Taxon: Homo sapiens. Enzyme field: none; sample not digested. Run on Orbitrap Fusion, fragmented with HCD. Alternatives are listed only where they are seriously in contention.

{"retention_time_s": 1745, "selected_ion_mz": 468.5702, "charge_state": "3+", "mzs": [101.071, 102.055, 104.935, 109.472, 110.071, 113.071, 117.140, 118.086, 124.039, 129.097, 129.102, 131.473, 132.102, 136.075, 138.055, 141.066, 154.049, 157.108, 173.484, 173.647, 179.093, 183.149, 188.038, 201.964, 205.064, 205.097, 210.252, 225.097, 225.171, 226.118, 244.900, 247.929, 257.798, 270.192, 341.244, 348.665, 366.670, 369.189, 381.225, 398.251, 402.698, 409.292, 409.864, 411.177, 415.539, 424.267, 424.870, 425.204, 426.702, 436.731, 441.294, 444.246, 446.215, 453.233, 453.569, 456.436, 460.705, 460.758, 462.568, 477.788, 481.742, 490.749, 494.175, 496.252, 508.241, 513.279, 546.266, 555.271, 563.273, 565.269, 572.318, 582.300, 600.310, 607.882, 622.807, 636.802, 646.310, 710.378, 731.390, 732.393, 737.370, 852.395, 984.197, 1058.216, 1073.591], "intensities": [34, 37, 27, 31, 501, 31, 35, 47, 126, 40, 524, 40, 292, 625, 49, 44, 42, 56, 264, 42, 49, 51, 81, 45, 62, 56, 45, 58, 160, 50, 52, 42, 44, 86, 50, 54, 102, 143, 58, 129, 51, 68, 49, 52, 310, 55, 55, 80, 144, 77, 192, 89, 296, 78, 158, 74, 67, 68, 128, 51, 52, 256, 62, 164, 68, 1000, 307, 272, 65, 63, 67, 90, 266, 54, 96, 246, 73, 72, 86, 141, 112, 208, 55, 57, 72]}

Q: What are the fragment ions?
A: imm. Q at 101.071, imm. E at 102.055, imm. H at 110.071, y1 at 132.102, imm. Y at 136.075, int SH at 225.097, b2 at 270.192, b6++ at 369.189, b3-NH3 at 381.225, b3 at 398.251, y6++ at 402.698, b7++ at 426.702, y7++ at 446.215, precursor-H2O+++ at 462.568, b8-H2O++ at 481.742, b8++ at 490.749, b4-NH3 at 496.252, b4 at 513.279, b9-H2O++ at 546.266, b9++ at 555.271, a5 at 572.318, b5-H2O at 582.300, b5 at 600.310, b10++ at 636.802, b6 at 737.370, b7 at 852.395

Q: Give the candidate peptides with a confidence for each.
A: {"RLQDSHDKEYI": 0.99}